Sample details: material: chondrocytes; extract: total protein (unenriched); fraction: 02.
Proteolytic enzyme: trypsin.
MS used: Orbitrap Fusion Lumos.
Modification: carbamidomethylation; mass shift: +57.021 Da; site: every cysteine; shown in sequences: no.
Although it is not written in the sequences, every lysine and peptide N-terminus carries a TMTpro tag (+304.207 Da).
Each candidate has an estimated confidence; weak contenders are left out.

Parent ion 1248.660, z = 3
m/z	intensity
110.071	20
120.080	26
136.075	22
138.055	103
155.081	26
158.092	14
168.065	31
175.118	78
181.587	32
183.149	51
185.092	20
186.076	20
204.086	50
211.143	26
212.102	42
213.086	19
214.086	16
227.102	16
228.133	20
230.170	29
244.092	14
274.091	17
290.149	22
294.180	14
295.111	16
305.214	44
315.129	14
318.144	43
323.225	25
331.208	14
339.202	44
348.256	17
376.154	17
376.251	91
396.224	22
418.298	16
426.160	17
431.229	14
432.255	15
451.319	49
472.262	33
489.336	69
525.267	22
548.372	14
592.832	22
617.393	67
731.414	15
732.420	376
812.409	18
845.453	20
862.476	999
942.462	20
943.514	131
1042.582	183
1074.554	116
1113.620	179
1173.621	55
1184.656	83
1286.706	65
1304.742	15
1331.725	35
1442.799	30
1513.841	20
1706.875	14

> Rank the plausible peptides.
ALQDPNVAAFM(ox)VEPIQGEAGVIVPDPGYLTGVR
ID confidence: near certain

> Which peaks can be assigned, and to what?
120.080 (imm F), 136.075 (imm Y), 155.081 (internal-PG), 158.092 (y1-17), 175.118 (y1), 183.149 (internal-PI-28), 185.092 (internal-DP-28), 211.143 (internal-PI), 212.102 (internal-PN), 213.086 (internal-DP), 227.102 (internal-EP), 228.133 (internal-AGV), 244.092 (internal-QD), 290.149 (internal-AAF), 295.111 (internal-FM(ox)), 305.214 (cleaved tag), 315.129 (internal-QGE), 318.144 (internal-PGY), 331.208 (y3), 339.202 (internal-PIQ), 348.256 (a1), 376.154 (internal-M(ox)VE), 376.251 (b1), 396.224 (internal-PIQG), 431.229 (internal-PGYL), 432.255 (y4), 489.336 (b2), 525.267 (internal-PIQGE), 617.393 (b3), 732.420 (b4), 845.453 (y8-17), 862.476 (y8), 943.514 (b6), 1042.582 (b7), 1074.554 (y10), 1113.620 (b8), 1173.621 (y11), 1184.656 (b9), 1286.706 (y12), 1331.725 (b10), 1442.799 (y14), 1513.841 (y15), 1706.875 (b13)